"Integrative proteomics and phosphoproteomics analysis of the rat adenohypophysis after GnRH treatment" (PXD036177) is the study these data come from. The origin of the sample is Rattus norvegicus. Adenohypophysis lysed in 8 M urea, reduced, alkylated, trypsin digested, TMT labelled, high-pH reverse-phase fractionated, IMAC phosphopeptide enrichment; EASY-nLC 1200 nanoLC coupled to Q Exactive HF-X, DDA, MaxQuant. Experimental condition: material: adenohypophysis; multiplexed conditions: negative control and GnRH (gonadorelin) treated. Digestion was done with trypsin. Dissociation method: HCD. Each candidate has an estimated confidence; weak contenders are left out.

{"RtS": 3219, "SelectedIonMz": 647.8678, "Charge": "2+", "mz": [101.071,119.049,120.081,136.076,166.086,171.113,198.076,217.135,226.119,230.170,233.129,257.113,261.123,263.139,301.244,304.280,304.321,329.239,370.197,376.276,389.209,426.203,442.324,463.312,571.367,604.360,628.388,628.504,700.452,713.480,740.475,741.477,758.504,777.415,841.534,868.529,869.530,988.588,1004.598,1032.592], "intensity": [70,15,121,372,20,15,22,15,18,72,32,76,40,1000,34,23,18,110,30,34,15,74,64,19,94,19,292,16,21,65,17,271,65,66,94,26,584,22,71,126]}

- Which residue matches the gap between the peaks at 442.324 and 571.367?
  gap=129.043; residue=glutamate (E); residue mass=129.043

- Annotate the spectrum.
  - imm(Q), 101.071
- imm(F), 120.081
- imm(Y), 136.076
- y1, 166.086
- internal-GL, 171.113
- tag ion, 230.170
- internal-YP-CO, 233.129
- internal-YP, 261.123
- y2, 263.139
- a1, 301.244
- b1, 329.239
- y3, 426.203
- b2, 442.324
- b3, 571.367
- b4, 628.388
- a5, 713.480
- b5, 741.477
- a6, 841.534
- b6, 869.530
- a7, 1004.598
- b7, 1032.592

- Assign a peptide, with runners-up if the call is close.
  [+229.1629]-VLEGLQYPF (secure)

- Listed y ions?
  y1, y2 and y3.